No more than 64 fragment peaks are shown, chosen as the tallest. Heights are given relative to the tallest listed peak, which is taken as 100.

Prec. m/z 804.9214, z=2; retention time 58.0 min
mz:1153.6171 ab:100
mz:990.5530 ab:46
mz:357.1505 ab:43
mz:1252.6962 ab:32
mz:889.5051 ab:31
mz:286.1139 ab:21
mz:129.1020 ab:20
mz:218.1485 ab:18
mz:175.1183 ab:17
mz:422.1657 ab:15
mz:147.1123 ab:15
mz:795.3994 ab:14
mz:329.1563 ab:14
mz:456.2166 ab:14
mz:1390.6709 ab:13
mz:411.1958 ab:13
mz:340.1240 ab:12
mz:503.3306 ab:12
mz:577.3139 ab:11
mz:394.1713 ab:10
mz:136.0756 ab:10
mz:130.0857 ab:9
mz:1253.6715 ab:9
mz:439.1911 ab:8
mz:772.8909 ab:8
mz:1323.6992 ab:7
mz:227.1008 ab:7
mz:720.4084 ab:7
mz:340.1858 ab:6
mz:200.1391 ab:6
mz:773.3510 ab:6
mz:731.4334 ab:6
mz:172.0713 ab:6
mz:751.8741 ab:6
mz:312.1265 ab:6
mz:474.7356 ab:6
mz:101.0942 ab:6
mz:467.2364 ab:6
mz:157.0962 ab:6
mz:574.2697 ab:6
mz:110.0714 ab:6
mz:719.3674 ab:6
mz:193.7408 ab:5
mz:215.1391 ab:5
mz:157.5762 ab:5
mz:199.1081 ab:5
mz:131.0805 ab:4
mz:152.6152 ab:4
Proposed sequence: GNNAVYTGTLDSLKR
Estimated confidence: 99%
PTMs: none
Formula: C68H113N21O24
Calculated monoisotopic mass: 1607.8267 Da
Error: +0.9 ppm
Matched intensity: 60%
Cleavages seen: 9 of 14
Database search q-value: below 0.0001
From protein: Translation initiation factor IF-2, chloroplastic (AXG93_2189s1110, A0A176WQT9)
Position in protein: 1008-1022
Measured neutral mass: 1607.828 Da
Residues the ladder does not order: G1-N2, G8-T9, L10-D11, S12-K14
Fragment matches: 1153.62 is y10, 990.55 is y9, 357.15 is b4, 1252.70 is y11, 889.51 is y8, 286.11 is b3, 175.12 is y1, 329.16 is a4, 456.22 is b5, 340.12 is b4-NH3, 503.33 is y4, 577.31 is y10++, 136.08 is immonium Y, 439.19 is b5-NH3, 731.43 is y6, 172.07 is b2, 215.14 is int(TL)

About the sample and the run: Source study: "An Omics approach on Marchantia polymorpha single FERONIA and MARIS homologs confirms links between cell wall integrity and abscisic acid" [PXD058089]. Taxon: Marchantia polymorpha. Recorded for this sample: run type: fraction series; material: thallus with rhizoids; pooled conditions: Tak-1, Tak-2, Mpfer-1, Mpmri-1; extract: strong cation exchange fractionation; fraction: SCX fraction 8. Proteolysis was carried out with trypsin. The instrument in this experiment was Q Exactive Plus; ions were fragmented by HCD.